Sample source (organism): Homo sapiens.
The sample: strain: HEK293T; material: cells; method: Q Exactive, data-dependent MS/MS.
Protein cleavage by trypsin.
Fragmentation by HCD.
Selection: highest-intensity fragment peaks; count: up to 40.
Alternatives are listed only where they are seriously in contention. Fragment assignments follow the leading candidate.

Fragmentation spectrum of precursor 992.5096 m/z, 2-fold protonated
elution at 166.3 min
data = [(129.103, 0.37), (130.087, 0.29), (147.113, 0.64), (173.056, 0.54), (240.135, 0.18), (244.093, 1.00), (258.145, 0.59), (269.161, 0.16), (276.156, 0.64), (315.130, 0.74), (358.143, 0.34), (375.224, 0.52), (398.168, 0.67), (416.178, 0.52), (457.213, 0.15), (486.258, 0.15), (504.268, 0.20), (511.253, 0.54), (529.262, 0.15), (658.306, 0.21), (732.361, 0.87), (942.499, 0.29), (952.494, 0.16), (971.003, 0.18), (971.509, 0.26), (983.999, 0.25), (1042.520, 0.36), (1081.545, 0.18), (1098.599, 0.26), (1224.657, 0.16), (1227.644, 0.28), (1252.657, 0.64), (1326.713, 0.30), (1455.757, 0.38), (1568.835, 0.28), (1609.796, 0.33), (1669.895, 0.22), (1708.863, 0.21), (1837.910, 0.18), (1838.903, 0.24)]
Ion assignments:
147.113	y1 +K
276.156	y2 +E
375.224	y3 +V
504.268	y4 +E
732.361	y6 +PM
942.499	y8 +PL
1098.599	y9 +R
1227.644	y10 +E
1326.713	y11 +V
1455.757	y12 +E
1568.835	y13 +L
1669.895	y14 +T
173.056	b1 +(carb)-E
244.093	b2 +A
315.130	b3 +A
416.178	b4 +T
529.262	b5 +L
658.306	b6 +E
1042.520	b9 +VER
1252.657	b11 +PL
1609.796	b14 +PME
1708.863	b15 +V
1837.910	b16 +E
129.103	y1-H2O
130.087	y1-NH3
258.145	y2-H2O
486.258	y4-H2O
398.168	b4-H2O
511.253	b5-H2O
1224.657	a11
983.999	precursor-NH3 2+
358.143	int(PME)
457.213	int(PMEV)
1838.903	b16 13C
Interpretation: (carb)-EAATLEVERPLPMEVEK
Assignment confidence: confident, 99%
Calculated monoisotopic mass: 1982.9983 Da | Intensity explained: 92% | Bond coverage: 14 of 16 | From protein: Hepatoma-derived growth factor (HDGF, P51858) | Precursor neutral mass: 1983.005 Da | Stretches of unproven order: P10-L11, P12-M13